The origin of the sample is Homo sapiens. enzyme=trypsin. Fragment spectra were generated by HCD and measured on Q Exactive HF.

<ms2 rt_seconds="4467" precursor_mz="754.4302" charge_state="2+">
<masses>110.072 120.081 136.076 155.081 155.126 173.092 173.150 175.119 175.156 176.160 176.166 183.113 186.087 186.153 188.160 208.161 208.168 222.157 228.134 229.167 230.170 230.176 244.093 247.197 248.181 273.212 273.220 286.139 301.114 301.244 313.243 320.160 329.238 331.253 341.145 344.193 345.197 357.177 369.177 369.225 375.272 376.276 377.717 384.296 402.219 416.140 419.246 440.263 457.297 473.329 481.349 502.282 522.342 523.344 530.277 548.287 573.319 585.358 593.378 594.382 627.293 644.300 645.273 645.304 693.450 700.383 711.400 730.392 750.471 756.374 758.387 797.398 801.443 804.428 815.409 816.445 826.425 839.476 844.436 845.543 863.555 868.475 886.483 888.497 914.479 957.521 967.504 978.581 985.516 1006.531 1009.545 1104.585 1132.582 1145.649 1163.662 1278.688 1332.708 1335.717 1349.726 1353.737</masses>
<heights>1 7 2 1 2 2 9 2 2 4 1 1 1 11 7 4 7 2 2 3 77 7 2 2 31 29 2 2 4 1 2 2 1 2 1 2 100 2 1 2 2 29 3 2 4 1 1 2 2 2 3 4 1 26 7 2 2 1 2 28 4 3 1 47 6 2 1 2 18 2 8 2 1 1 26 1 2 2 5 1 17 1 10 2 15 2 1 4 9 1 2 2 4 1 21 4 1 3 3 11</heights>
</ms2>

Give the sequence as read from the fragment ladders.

Precursor m/z 754.4302 at 2+ works out to 1506.846 Da neutral mass.

Beginning at water plus a proton (19.018), read the y ions from the C-terminus:
y1 376.276: +357.258 = K(+229.16)
y2 523.344: +147.068 = F
y3 594.382: +71.038 = A
y4 693.450: +99.068 = V
y5 750.471: +57.021 = G
y6 863.555: +113.084 = L/I
y7 978.581: +115.026 = D
y9 1163.662: +185.081 = a gap that may be A + N, or G + Q (this step gives no order)
Between the last y ion and the whole peptide (MH+): 344.19 = maybe D, after taking off the terminal +229.16

b series | from N-terminus | start H+ (1.007):
b1 345.197: +344.190 = maybe D, after taking off the terminal +229.16
b2 402.219: +57.022 = G
b3 530.277: +128.058 = Q
b4 645.304: +115.027 = D
b5 758.387: +113.083 = L/I
b6 815.409: +57.022 = G
b7 914.479: +99.070 = V
b8 985.516: +71.037 = A
b9 1132.582: +147.066 = F
From the last b ion up to MH+ less water: 357.26 = K(+229.16)

That gives <gap 344.190>GQDLGVAFK[+229.1629]; these steps do not settle the rest. L stands for leucine or isoleucine, which have the same mass.

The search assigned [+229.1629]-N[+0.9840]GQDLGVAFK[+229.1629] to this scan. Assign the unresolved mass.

[+229.1629]-N[+0.9840] accounts for the 344.190 gap (calc. 344.190).
Total: 1506.845 Da calculated, 1506.846 Da from the precursor.

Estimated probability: 99%
Assigned peaks:
ion	m/z
b1	345.197
whole tag	230.170
b4	645.304
y1	376.276
y3	594.382
b6	815.409
y2	523.344
y9	1163.662
y5	750.471
y6	863.555
b7	914.479
a7	886.483
b8	985.516
b5	758.387
F immonium	120.081
b3	530.277
y4	693.450
b2	402.219
a3	502.282
b4-H2O	627.293
y7	978.581
internal GQD	301.114
b9	1132.582
a9	1104.585
a5	730.392
b6-H2O	797.398
internal DLG	286.139
internal QD	244.093
internal GVA	228.134
a8	957.521
internal QDL	357.177
y9-H2O	1145.649
internal GQ	186.087
b8-H2O	967.504